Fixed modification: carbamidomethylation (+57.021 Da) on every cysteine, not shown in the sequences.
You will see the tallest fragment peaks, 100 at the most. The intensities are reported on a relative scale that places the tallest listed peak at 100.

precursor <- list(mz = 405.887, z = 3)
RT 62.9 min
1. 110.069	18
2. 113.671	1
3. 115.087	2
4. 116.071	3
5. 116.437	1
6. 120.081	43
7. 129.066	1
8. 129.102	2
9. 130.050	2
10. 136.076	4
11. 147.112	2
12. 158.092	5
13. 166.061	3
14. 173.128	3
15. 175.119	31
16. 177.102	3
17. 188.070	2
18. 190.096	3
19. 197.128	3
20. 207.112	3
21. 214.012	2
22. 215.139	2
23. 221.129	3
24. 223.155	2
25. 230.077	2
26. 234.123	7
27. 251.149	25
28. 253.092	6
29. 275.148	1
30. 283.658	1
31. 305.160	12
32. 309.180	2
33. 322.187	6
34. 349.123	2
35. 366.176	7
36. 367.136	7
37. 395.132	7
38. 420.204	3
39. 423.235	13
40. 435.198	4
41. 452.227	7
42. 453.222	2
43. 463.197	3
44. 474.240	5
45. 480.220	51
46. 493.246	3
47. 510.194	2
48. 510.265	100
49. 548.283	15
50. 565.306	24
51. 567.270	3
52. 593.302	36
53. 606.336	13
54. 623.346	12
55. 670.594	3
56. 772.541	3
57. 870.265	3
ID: LHDNILSTFR 99%
Mods: none
Calculated monoisotopic mass: 1214.6408 Da
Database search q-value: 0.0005
Neutral mass: 1214.639 Da
Order taken from the database: L1-H2
Fragment ions: 110.07 [immonium H], 120.08 [immonium F], 158.09 [y1-NH3], 175.12 [y1], 223.16 [a2], 230.08 [internal DN], 251.15 [b2], 253.09 [internal HD], 305.16 [y2-NH3], 322.19 [y2], 366.18 [b3], 367.14 [internal HDN], 423.24 [y3], 452.23 [a4], 463.20 [b4-NH3], 480.22 [b4], 493.25 [y4-NH3], 510.27 [y4], 565.31 [a5], 593.30 [b5], 623.35 [y5]

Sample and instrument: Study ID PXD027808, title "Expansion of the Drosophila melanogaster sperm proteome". Organism of origin: Drosophila melanogaster. Sperm in LDS buffer with reducing agent, 1D SDS-PAGE, in-gel trypsin digestion; nano C18 EASY-spray column, 120 min acetonitrile gradient; Q Exactive, data-dependent Top 20 MS/MS. Conditions of this sample: strain: w1118; material: sperm from seminal vesicles; time: 7 days old; medium: cornmeal medium. The digestion used trypsin. Instrument = Q Exactive.